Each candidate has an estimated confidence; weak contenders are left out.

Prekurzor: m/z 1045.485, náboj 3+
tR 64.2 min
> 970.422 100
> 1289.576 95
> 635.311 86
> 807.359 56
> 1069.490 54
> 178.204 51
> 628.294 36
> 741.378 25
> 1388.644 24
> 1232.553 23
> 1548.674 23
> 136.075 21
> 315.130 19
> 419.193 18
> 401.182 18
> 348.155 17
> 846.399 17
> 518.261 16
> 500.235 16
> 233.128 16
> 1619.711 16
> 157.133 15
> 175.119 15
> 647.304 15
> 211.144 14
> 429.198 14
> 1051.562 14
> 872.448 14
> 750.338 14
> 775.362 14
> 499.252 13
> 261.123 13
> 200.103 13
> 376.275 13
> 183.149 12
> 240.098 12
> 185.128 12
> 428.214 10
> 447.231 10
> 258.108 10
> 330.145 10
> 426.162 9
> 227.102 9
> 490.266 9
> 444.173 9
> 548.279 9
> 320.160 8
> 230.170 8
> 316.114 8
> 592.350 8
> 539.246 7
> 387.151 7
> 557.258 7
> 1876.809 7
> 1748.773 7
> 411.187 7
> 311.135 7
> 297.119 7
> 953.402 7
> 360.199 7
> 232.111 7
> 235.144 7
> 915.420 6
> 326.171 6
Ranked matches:
* ALEDAQIPYSAVEQAC(cam)VGYVYGDSTSGQR: secure
Intensity explained: 77% | Source protein: Sterol carrier protein 2 (Scp2, P32020) | Location: 46-74 | Measured neutral mass: 3133.433 Da | Residues the ladder does not order: A1-L2, E3-D4, P8-V12, E13-Q14, G27-Q28
Explained peaks:
* 136.075 = immonium Y
* 157.133 = a2
* 175.119 = y1
* 183.149 = IP-28 internal
* 185.128 = b2
* 200.103 = AQ internal
* 211.144 = IP internal
* 233.128 = PY-28 internal
* 240.098 = EQ-18 internal
* 258.108 = EQ internal
* 261.123 = PY internal
* 315.130 = DAQ internal
* 316.114 = EDA internal
* 320.160 = VGY internal
* 330.145 = PYS-18 internal
* 348.155 = PYS internal
* 360.199 = y3
* 411.187 = b4-18
* 419.193 = PYSA internal
* 428.214 = DAQI internal
* 429.198 = b4
* 444.173 = EDAQ internal
* 447.231 = y4
* 500.235 = b5
* 518.261 = PYSAV internal
* 548.279 = y5
* 628.294 = b6
* 635.311 = y6
* 647.304 = PYSAVE internal
* 741.378 = b7
* 750.338 = y7
* 807.359 = y8
* 953.402 = y9-17
* 970.422 = y9
* 1069.490 = y10
* 1232.553 = y11
* 1289.576 = y12
* 1388.644 = y13
* 1548.674 = y14
* 1619.711 = y15
* 1876.809 = y17

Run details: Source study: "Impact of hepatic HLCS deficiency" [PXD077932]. The biological material was derived from Mus musculus. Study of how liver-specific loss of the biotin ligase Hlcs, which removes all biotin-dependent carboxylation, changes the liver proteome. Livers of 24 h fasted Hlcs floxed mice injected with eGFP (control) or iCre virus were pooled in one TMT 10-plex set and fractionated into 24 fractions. Conditions of this sample: run type: fraction series; material: liver; genotype: Hlcs floxed; time: 24 h fasted; tmt mix: eGFP-injected control and iCre-injected Hlcs liver knockout; fraction: 23. The proteins were cleaved with trypsin. For these measurements the instrument was Orbitrap Fusion Lumos and fragmentation was done by HCD.